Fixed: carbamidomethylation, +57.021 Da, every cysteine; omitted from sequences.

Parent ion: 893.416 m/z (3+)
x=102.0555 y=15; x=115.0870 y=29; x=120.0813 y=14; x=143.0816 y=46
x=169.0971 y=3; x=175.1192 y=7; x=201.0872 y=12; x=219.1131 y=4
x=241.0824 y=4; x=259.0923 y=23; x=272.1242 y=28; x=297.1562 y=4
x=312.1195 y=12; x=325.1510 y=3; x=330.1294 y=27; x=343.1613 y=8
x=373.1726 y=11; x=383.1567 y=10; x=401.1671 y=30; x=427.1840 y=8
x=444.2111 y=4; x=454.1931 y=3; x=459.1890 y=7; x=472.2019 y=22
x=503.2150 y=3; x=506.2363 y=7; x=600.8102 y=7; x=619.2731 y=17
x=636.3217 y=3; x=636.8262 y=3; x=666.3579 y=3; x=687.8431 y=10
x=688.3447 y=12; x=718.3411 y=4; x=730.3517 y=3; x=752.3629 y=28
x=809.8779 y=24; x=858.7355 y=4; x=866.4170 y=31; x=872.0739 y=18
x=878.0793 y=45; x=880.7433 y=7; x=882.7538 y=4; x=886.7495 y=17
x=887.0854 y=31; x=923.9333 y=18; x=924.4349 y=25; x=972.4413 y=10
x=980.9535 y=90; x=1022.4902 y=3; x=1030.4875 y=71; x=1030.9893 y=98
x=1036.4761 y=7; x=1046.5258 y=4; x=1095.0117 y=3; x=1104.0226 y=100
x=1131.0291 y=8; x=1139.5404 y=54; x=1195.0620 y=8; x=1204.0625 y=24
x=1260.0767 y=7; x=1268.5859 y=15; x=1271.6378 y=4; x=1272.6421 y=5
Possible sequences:
- AAEEAFVNDIDESSPGTEWERVAR: 0.99
Chemical formula: C114H172N32O43
Explained intensity: 83%
Cleavages seen: 13 of 23
From protein: Clathrin light chain A (CLTA, P09496)
Position in protein: 193-216
Peak identities:
y19++	1104.0226
y18++ iso1	1030.9893
y17++	980.9535
y18++	1030.4875
y20++	1139.5404
b2	143.0816
y15++	866.4170
b4	401.1671
a2	115.0870
y13++	752.3629
b3	272.1242
internal-AEE	330.1294
y16++ iso1	924.4349
y14++	809.8779
y21++	1204.0625
internal-EE	259.0923
b5	472.2019
y16++	923.9333
b6	619.2731
imm(E)	102.0555
y22++	1268.5859
imm(F)	120.0813
internal-AE	201.0872
y12++ iso1	688.3447
internal-AEE-H2O	312.1195
a4	373.1726
b4-H2O	383.1567
y12++	687.8431
y17-NH3++	972.4413
y20-NH3++	1131.0291
y21-H2O++	1195.0620
internal-NDI	343.1613
y10++	600.8102
y22-NH3++	1260.0767
y1	175.1192
internal-AF	219.1131
b7	718.3411
internal-EE-H2O	241.0824
a5	444.2111
b5-H2O	454.1931
y19-H2O++	1095.0117

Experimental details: Sample origin: Homo sapiens. Recorded for this sample: strain: K562; material: cytoplasmic fraction; extract: total protein; method: nanoLC-MS/MS Q Exactive Plus, data-dependent. Fragmentation: HCD.